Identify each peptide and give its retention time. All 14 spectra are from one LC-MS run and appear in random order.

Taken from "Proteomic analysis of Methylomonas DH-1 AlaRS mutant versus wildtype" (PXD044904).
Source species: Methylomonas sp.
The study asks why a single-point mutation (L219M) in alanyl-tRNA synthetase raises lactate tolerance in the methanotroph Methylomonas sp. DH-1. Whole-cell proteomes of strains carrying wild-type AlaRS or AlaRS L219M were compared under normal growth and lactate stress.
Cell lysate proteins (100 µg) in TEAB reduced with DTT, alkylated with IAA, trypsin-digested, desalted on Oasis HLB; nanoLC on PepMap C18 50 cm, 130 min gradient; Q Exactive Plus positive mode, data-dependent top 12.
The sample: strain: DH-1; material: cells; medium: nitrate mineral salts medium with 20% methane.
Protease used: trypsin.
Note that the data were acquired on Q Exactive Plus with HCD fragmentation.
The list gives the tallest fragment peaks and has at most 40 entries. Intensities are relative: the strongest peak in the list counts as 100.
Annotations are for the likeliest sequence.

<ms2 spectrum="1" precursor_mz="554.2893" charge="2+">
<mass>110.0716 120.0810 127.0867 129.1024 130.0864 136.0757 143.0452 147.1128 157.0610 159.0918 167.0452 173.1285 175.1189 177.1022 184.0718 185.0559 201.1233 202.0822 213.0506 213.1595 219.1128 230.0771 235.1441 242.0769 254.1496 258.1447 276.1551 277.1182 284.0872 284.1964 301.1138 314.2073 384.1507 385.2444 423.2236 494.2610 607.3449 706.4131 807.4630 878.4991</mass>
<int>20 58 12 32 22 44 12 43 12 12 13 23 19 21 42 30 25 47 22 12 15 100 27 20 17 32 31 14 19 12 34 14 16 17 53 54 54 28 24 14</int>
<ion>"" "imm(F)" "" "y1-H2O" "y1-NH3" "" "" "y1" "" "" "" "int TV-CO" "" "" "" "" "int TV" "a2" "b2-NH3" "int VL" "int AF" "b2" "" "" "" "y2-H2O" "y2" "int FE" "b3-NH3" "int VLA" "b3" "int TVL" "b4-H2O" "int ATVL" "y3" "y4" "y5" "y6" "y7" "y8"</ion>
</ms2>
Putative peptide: NDATVLAFEK
Match confidence: 99%
RT (min): 25.0

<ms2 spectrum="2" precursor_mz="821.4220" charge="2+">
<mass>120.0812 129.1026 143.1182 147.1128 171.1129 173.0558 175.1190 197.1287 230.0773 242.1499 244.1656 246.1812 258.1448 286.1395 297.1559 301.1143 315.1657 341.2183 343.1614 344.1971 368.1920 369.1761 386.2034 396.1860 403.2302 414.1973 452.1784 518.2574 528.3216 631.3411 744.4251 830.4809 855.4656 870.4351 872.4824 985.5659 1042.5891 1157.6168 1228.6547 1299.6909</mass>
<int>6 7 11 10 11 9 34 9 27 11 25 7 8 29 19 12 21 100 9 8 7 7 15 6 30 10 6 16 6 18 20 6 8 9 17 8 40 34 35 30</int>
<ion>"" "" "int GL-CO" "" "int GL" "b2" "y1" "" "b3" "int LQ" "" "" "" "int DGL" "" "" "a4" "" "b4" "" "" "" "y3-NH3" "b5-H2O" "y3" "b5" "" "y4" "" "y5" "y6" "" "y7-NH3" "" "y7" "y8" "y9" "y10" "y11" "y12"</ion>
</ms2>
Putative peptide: GDGLAADGLQIIDLDR
Match confidence: 99%
RT (min): 42.5

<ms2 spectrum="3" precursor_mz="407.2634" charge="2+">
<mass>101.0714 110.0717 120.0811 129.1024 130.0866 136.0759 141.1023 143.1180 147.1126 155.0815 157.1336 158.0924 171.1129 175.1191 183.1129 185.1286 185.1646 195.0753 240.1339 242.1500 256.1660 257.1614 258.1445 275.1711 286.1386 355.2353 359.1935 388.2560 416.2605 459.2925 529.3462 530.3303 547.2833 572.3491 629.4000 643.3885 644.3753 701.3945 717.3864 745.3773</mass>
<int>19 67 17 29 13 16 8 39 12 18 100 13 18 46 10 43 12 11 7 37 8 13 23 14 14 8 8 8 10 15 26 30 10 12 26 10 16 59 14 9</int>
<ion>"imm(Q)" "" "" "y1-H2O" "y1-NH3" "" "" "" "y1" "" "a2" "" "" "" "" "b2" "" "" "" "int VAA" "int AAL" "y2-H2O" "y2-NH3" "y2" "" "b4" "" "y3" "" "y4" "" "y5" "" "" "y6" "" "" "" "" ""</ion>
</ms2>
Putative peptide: ALVAALQK
Match confidence: 99%
RT (min): 19.5

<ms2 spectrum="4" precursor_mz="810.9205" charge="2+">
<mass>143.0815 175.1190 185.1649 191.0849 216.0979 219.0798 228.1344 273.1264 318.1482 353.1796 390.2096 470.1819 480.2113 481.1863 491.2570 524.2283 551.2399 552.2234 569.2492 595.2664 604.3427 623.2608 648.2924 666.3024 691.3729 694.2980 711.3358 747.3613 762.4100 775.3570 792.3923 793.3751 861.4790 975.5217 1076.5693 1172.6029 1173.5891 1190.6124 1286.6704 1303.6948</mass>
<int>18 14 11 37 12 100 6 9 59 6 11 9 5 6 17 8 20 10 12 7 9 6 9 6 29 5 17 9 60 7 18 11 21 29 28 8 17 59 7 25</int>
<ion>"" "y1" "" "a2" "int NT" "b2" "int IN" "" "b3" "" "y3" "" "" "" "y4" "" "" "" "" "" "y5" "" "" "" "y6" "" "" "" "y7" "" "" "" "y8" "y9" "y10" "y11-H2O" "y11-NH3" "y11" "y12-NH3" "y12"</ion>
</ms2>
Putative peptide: SMVINTNVASLTSQR
Match confidence: 99%
RT (min): 29.0

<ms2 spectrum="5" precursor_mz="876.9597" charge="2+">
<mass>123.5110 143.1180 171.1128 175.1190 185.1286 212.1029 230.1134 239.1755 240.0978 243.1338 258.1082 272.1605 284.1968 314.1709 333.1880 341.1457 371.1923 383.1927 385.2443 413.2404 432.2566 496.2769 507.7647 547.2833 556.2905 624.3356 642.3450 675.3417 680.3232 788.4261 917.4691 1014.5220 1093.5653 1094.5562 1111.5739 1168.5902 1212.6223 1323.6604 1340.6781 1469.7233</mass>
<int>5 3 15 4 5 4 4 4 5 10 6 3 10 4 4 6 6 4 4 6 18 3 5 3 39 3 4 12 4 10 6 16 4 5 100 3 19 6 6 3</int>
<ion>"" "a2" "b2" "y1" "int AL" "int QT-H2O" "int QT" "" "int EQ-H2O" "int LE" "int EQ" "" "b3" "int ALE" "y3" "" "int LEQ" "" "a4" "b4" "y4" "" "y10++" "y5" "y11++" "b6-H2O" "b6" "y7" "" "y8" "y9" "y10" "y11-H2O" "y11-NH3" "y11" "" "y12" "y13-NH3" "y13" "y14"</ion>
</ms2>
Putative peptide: VALEQTPPELGADVASR
Match confidence: 99%
RT (min): 28.4

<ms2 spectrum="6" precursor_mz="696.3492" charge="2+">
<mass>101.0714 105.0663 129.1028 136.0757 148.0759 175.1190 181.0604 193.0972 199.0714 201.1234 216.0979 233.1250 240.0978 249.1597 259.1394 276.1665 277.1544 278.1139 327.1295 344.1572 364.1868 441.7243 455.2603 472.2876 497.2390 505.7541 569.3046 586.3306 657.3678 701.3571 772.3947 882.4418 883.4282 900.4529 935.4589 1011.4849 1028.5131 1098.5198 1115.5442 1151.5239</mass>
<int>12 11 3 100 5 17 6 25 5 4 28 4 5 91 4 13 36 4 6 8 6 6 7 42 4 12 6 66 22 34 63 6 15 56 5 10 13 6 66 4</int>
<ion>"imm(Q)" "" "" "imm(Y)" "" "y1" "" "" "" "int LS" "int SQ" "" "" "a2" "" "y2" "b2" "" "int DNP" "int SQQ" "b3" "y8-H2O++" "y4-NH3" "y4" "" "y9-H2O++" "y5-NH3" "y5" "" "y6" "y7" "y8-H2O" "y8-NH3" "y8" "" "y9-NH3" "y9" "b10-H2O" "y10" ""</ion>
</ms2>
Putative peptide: YLSQQADNPVTR
Match confidence: 99%
RT (min): 17.6

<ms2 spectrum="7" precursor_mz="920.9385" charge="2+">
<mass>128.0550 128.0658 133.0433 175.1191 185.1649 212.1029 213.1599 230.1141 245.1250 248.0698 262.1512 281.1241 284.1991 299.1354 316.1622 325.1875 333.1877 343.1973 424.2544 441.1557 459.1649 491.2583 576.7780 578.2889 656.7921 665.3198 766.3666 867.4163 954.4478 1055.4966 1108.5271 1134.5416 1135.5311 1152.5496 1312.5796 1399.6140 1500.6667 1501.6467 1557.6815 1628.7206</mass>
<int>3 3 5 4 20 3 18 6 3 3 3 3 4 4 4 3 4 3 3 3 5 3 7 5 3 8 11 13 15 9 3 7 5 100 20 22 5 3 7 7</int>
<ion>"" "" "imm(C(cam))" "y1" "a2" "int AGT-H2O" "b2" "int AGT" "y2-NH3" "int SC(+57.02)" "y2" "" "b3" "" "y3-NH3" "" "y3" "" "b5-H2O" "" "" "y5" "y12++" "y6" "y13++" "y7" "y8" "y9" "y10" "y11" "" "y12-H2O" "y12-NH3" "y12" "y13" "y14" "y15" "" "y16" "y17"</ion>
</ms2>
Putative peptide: LVAGTSC(+57.02)PTSTTSSSAASR
Match confidence: 99%
RT (min): 16.0

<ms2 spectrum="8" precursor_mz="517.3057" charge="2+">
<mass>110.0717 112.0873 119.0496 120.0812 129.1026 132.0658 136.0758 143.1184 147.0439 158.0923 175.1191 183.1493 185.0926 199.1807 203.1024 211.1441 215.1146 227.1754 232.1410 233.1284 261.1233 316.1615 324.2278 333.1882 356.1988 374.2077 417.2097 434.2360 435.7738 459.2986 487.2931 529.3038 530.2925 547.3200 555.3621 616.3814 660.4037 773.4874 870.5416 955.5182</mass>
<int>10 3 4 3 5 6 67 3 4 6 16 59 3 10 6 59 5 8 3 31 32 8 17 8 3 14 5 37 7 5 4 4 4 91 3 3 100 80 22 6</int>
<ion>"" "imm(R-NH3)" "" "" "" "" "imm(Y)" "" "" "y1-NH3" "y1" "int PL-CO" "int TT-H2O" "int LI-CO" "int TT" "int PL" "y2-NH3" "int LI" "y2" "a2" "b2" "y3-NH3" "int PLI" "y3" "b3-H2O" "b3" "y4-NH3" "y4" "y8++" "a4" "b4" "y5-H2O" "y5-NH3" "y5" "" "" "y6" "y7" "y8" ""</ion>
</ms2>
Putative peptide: YPLILTTGR
Match confidence: 99%
RT (min): 28.3

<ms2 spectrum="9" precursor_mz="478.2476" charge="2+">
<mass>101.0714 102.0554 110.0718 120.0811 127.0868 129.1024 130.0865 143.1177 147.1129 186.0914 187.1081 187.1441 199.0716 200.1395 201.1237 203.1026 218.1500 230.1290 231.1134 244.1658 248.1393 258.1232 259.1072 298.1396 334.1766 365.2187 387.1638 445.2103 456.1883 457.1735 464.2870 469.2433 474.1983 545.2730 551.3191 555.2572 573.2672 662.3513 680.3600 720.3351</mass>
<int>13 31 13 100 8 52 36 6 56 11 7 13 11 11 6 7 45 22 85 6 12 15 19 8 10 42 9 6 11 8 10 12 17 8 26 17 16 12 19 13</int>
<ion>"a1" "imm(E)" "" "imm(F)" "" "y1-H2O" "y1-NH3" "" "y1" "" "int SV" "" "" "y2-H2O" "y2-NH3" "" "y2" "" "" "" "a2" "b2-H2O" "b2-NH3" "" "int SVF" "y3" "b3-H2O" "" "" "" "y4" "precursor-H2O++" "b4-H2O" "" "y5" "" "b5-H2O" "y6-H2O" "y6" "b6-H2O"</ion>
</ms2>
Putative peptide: QFESVFAK
Match confidence: 99%
RT (min): 23.0

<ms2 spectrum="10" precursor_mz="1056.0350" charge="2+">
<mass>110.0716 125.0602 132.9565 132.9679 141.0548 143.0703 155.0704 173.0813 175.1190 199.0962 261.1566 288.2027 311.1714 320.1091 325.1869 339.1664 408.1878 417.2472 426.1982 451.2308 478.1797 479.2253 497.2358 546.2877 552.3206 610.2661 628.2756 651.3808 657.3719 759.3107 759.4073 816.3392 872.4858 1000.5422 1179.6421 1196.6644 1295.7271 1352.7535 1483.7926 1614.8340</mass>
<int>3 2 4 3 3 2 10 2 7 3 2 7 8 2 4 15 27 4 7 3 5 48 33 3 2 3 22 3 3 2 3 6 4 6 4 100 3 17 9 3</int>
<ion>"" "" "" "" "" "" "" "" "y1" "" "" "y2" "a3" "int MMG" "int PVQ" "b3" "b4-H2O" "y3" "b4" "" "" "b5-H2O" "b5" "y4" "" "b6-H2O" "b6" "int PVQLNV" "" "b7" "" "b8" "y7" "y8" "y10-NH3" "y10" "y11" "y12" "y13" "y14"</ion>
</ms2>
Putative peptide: (-17.03)-QNISAMMGVPVQLNVEEIR
Match confidence: 99%
RT (min): 55.4

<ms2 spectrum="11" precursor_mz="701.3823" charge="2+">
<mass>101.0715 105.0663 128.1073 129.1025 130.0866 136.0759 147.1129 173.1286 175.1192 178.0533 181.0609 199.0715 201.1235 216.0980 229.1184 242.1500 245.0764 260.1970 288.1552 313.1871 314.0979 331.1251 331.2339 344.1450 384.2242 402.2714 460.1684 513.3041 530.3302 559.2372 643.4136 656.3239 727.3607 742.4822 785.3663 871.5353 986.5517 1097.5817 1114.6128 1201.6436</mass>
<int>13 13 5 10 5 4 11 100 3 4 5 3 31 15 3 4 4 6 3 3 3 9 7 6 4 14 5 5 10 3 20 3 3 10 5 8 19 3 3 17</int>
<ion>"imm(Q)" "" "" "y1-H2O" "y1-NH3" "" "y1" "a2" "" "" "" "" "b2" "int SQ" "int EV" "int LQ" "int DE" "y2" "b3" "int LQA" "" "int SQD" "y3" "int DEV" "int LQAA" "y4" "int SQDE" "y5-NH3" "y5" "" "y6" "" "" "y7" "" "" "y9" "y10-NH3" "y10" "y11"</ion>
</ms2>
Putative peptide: TVSQDEVLQAALK
Match confidence: 99%
RT (min): 28.0

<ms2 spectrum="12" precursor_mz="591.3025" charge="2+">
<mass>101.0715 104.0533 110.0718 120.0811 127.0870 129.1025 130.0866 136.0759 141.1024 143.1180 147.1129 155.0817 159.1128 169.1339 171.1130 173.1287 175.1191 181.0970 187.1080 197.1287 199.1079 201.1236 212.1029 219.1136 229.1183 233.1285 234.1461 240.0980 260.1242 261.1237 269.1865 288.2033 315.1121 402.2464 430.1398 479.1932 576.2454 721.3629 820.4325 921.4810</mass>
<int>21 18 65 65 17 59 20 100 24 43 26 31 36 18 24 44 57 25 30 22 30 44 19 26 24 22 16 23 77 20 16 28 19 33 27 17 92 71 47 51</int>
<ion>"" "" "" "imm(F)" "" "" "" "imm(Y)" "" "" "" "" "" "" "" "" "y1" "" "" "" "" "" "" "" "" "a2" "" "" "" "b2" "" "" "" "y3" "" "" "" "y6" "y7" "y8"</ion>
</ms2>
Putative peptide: YPTVGFDINR
Match confidence: 99%
RT (min): 28.8

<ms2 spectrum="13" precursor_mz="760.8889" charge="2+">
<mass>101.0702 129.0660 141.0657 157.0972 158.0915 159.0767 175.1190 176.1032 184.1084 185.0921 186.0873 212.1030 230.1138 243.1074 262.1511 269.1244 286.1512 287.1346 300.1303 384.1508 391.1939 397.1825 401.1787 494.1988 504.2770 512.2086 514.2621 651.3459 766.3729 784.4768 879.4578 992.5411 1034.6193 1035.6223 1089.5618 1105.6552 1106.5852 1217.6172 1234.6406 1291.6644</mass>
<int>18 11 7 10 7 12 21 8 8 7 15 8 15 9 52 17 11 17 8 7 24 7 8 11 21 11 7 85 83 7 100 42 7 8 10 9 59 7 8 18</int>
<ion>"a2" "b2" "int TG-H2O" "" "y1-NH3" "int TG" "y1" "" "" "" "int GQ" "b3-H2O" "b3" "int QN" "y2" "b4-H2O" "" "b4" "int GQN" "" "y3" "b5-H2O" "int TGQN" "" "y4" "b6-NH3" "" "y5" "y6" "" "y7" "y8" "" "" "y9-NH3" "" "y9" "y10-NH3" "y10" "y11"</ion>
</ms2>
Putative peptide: GATGQNLLDFLESR
Match confidence: 99%
RT (min): 42.9

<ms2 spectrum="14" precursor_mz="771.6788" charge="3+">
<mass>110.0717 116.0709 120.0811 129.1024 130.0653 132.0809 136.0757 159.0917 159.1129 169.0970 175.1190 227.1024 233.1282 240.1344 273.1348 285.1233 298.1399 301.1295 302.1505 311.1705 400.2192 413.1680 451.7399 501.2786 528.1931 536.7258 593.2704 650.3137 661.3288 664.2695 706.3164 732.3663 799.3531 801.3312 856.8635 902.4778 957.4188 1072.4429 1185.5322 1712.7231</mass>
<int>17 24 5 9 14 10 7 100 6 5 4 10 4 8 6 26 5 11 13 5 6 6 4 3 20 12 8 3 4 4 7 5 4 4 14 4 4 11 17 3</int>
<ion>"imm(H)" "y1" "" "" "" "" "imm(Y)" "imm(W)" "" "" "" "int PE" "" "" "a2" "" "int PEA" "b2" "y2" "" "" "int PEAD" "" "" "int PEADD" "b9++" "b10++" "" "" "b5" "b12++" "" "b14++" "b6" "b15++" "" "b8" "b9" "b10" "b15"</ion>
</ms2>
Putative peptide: HYAYEHGVDLPEADDWIWP
Match confidence: 99%
RT (min): 46.4